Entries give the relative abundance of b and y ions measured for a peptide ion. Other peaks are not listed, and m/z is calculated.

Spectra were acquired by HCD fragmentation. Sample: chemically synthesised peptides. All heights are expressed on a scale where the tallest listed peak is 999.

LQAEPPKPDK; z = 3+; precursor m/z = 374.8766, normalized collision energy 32
147.1128;181 (y(1))
242.1499;131 (b(2))
262.1397;56 (y(2))
292.6738;43 (y(5)^2)
313.1870;33 (b(3))
341.2001;999 (y(6)^2)
359.1925;441 (y(3))
441.2400;46 (y(8)^2)
442.2296;27 (b(4))
487.2875;61 (y(4))
488.7585;19 (b(9)^2)
505.2693;22 (y(9)^2)
584.3402;270 (y(5))
681.3930;853 (y(6))
810.4356;45 (y(7))
881.4727;31 (y(8))

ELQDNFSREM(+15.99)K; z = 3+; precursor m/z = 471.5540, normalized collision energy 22
147.1128;6 (y(1))
243.1339;30 (b(2))
290.1496;9 (y(4)^2)
294.1482;21 (y(2))
333.6656;67 (y(5)^2)
371.1925;2 (b(3))
407.1998;122 (y(6)^2)
423.1908;9 (y(3))
464.2213;181 (y(7)^2)
521.7347;999 (y(8)^2)
585.7640;670 (y(9)^2)
642.3061;33 (y(10)^2)
666.3239;11 (y(5))
813.3923;3 (y(6))

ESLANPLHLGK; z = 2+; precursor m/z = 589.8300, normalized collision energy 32
147.1128;78 (y(1))
204.1343;194 (y(2))
217.0819;201 (b(2))
317.2183;183 (y(3))
330.1660;156 (b(3))
332.7107;52 (y(6)^2)
389.7321;83 (y(7)^2)
401.2031;57 (b(4))
425.2507;55 (y(8)^2)
454.2773;298 (y(4))
481.7927;100 (y(9)^2)
515.2460;37 (b(5))
525.3087;64 (y(10)^2)
567.3613;57 (y(5))
612.2988;4 (b(6))
664.4141;999 (y(6))
725.3828;8 (b(7))
778.4570;435 (y(7))
849.4941;391 (y(8))
862.4418;37 (b(8))
962.5782;90 (y(9))
975.5258;33 (b(9))
1032.5472;19 (b(10))
1049.6102;18 (y(10))